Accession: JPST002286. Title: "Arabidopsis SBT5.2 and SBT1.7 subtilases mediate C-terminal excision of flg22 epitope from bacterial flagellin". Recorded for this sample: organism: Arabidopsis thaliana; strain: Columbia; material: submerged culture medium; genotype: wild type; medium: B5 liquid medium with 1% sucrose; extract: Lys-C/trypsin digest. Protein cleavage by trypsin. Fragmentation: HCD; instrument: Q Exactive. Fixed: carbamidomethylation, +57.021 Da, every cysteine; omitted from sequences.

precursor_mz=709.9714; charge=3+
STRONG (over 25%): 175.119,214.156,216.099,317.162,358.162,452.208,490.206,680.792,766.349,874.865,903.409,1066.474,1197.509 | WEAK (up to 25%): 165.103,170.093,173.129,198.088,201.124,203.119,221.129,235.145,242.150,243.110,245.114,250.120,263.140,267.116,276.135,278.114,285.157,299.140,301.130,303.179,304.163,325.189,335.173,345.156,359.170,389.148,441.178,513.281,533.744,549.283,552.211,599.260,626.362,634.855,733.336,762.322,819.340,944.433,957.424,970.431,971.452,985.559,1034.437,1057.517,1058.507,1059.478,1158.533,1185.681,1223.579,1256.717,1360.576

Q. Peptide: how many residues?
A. Peptide length = 18 residues.

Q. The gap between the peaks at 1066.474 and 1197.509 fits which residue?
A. The peaks are 131.035 apart, matching methionine (M) with residue mass 131.040.

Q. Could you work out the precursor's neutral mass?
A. With 1.00728 as the proton mass, (m/z − 1.00728) × 3 = 2126.892 Da.

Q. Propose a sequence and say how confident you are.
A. GGTFQNYYMYHGGTNFDR (99%)

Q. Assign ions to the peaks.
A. y1 at 175.119; b3-18 at 198.088; b3 at 216.099; internal QN at 243.110; internal NY-28 at 250.120; y4^2+ at 276.135; internal NY at 278.114; internal YH at 301.130; b4-18 at 345.156; internal NYY at 441.178; y8^2+ at 452.208; y9^2+ at 533.744; y10^2+ at 599.260; y11^2+ at 680.792; y12^2+ at 762.322; y7 at 766.349; y13^2+ at 819.340; y14-17^2+ at 874.865; y8 at 903.409; y9 at 1066.474; y10 at 1197.509; y11 at 1360.576

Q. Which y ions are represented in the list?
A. y1, y4, y7, y8, y9, y10, y11, y12 and y13.

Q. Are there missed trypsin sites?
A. None present.

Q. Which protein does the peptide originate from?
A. Beta-galactosidase 8 (BGAL8, Q9SCV4, Arabidopsis thaliana), residues 289 to 306; it is shared, with other genes numbering 2.